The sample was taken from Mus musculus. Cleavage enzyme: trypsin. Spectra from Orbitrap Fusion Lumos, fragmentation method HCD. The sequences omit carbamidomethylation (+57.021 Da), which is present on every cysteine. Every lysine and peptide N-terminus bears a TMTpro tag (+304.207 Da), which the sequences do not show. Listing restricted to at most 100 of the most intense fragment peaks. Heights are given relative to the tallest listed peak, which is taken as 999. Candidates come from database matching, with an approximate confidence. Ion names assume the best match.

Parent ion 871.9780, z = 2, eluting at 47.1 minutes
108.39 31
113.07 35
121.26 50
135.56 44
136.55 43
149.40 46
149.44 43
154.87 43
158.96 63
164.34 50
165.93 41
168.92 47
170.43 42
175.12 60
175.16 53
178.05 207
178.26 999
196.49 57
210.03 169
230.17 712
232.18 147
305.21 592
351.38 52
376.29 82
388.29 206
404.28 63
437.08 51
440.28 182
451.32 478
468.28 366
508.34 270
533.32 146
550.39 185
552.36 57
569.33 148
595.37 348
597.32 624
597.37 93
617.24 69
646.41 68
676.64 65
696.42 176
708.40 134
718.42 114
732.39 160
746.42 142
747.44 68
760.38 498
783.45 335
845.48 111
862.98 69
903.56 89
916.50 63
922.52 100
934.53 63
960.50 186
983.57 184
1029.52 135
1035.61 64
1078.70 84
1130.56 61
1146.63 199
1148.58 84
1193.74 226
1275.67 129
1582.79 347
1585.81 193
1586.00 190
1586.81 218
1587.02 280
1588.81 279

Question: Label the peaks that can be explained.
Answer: 305.21 [tag ion] | 440.28 [a1] | 451.32 [y1] | 468.28 [b1] | 508.34 [y2] | 569.33 [a2] | 595.37 [y3] | 597.32 [b2] | 696.42 [y4] | 732.39 [a3] | 760.38 [b3] | 783.45 [y5] | 862.98 [precursor-18^2] | 960.50 [b5] | 983.57 [y7] | 1029.52 [b6-18] | 1130.56 [b7-18] | 1146.63 [y8] | 1148.58 [b7] | 1275.67 [y9]

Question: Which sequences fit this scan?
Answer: YEYLSSTSGK
Estimated probability: 0.99

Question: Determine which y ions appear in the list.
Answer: y1, y2, y3, y4, y5, y7, y8 and y9.

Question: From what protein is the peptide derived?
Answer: Cadherin-5 (Cdh5, P55284), residues 344 to 353.

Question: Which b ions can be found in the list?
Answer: b1, b2, b3, b5 and b7.